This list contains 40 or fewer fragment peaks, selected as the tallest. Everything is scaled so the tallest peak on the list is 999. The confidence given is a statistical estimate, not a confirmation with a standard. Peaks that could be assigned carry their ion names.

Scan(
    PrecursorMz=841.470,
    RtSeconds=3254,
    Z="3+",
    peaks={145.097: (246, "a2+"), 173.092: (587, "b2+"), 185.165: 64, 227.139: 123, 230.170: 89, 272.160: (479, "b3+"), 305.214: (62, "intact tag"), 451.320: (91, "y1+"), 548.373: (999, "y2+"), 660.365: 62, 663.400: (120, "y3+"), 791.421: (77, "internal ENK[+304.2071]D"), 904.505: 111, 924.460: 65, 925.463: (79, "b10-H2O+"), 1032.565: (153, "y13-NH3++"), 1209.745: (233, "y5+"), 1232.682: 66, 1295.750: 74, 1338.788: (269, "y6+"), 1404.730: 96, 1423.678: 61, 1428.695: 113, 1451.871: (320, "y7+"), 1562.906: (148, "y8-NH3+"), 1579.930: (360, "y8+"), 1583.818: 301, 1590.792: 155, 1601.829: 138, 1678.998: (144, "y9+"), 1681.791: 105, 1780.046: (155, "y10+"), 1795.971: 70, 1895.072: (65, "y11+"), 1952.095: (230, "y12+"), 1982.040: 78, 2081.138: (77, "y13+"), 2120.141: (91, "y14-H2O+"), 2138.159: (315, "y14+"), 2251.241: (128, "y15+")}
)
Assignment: TAVLGEGDTVQLENK[+304.2071]DPK[+304.2071], 99%
Modified residues: a TMTpro tag on K15 and a TMTpro tag on K18
Monoisotopic mass: 2521.3885 Da
Cleavages seen: 15 of 17
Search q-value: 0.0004
Protein match: Pirin (Pir, Q5M827)
Species: Rattus norvegicus
Precursor neutral mass: 2521.388 Da
Residues the ladder does not order: T1-A2, N14-K15

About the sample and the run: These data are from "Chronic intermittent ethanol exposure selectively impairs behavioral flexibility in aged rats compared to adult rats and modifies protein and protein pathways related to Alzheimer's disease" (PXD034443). Sample species: Rattus norvegicus. Sample conditions: material: hippocampus; time: young adult (8 weeks old at start); tmt mix: ethanol gavage and water gavage rats; fraction: 15. The protein sample was treated with trypsin for digestion. Run on Q Exactive HF.